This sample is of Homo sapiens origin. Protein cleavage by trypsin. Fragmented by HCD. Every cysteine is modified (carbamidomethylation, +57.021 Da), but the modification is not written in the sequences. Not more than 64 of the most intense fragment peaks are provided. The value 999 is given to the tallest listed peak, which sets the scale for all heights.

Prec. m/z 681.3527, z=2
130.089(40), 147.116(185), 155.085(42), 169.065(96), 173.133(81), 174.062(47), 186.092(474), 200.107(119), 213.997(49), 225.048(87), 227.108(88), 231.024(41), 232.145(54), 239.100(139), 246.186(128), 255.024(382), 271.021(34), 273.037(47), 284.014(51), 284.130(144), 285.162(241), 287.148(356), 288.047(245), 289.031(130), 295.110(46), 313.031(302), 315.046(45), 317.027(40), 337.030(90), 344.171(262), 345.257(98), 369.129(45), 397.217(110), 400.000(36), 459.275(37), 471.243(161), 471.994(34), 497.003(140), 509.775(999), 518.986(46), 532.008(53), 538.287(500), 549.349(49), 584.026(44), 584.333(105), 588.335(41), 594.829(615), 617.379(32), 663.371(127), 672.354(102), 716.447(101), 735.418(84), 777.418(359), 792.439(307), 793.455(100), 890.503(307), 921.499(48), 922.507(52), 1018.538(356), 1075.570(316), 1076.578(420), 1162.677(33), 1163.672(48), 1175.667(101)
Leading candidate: GQVWINGFNLGR with an M+1 precursor
Confidence: favoured
Not ruled out: GQVWIN(deam)GFNLGR, outside chance
Measured neutral mass: 1360.691 Da (M+1 peak)
Peaks accounted for, assuming the first:
130.089(40) <?>, 147.116(185) <?>, 155.085(42) <?>, 169.065(96) <?>, 173.133(81) <?>, 174.062(47) <?>, 186.092(474) <?>, 200.107(119) <?>, 213.997(49) <?>, 225.048(87) <?>, 227.108(88) <?>, 231.024(41) <?>, 232.145(54) <?>, 239.100(139) <?>, 246.186(128) <?>, 255.024(382) <?>, 271.021(34) <?>, 273.037(47) <?>, 284.014(51) <?>, 284.130(144) <?>, 285.162(241) <?>, 287.148(356) <?>, 288.047(245) <?>, 289.031(130) <?>, 295.110(46) <?>, 313.031(302) <?>, 315.046(45) <?>, 317.027(40) <?>, 337.030(90) <?>, 344.171(262) <?>, 345.257(98) <?>, 369.129(45) <?>, 397.217(110) <?>, 400.000(36) <?>, 459.275(37) <y4>, 471.243(161) <b4>, 471.994(34) <?>, 497.003(140) <?>, 509.775(999) <?>, 518.986(46) <?>, 532.008(53) <?>, 538.287(500) <?>, 549.349(49) <?>, 584.026(44) <?>, 584.333(105) <?>, 588.335(41) <?>, 594.829(615) <?>, 617.379(32) <?>, 663.371(127) <y6>, 672.354(102) <precursor-NH3²⁺>, 716.447(101) <?>, 735.418(84) <?>, 777.418(359) <?>, 792.439(307) <?>, 793.455(100) <?>, 890.503(307) <?>, 921.499(48) <?>, 922.507(52) <?>, 1018.538(356) <?>, 1075.570(316) <?>, 1076.578(420) <y9>, 1162.677(33) <?>, 1163.672(48) <?>, 1175.667(101) <?>